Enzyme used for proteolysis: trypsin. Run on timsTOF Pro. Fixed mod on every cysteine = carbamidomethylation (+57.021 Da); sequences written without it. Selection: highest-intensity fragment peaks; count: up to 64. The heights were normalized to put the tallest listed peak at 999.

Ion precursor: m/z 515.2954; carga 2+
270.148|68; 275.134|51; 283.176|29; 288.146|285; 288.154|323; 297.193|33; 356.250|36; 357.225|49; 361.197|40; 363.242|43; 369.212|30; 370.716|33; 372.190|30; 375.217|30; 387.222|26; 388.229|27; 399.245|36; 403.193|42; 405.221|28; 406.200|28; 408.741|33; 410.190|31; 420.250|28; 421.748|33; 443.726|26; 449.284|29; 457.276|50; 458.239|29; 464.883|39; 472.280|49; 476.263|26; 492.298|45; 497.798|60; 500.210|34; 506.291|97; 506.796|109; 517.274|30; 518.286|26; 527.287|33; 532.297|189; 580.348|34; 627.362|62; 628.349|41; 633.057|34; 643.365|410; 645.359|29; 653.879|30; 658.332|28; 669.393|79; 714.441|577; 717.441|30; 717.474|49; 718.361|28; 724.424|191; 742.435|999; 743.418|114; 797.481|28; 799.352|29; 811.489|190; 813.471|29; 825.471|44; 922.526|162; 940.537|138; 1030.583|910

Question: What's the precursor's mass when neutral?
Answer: The value is 1028.576 Da, the product of (m/z − 1.00728) and 2.

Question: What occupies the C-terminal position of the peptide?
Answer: A (alanine).

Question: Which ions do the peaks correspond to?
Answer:
288.154  y3 +PTA
387.222  y4 +V
669.393  y7 +PGK
361.197  b3 +GFR
643.365  b6 +PGK
742.435  b7 +V
420.250  b8(2+) +P
940.537  b9 +T
270.148  y3-H2O
369.212  y4-H2O
724.424  b7-H2O
922.526  b9-H2O
714.441  a7
506.291  parent-H2O(2+)
283.176  internal PGK
580.348  internal PGKVPT
506.796  parent-H2O(2+)+i

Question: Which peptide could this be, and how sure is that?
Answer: GFRPGKVPTA (confidence 0.99)

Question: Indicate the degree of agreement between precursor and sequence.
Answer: The mass error is -0.5 ppm, as the calculated m/z is 515.2956.

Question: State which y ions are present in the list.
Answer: y3, y4 and y7.

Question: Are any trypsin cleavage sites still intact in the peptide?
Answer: 1, after K6.